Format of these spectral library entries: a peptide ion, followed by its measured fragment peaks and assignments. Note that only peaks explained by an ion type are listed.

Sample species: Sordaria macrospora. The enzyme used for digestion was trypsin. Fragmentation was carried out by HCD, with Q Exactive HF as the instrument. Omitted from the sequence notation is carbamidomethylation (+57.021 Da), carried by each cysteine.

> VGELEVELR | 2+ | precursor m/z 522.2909
(86.097 100) [immonium L/I]
(645.356 83) [y5]
(944.496 83) [y8]
(157.098 74) [b2]
(175.119 70) [y1]
(288.203 67) [y2]
(516.314 54) [y4]
(102.056 54) [immonium E]
(286.138 32) [b3]
(417.249 29) [y3]
(187.071 27) [internal-GE]
(129.103 24) [a2]
(758.439 24) [y6]
Reliability: 99%

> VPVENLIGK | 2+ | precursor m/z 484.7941
(70.066 100) [immonium P]
(169.134 77) [a2]
(86.097 65) [immonium L/I]
(72.082 50) [immonium V]
(204.135 36) [y2]
(197.129 34) [b2]
(673.383 28) [y6]
(772.461 27) [y7]
(129.102 24) [y1-H2O]
(84.082 11) [immonium K-NH3]
(130.087 10) [y1-NH3]
(147.113 9) [y1]
(440.217 8) [internal-PVEN]
(357.175 8) [internal-ENL]
(343.162 7) [internal-VEN]
(435.261 7) [y8(2+)]
(544.343 6) [y5]
Reliability: 99%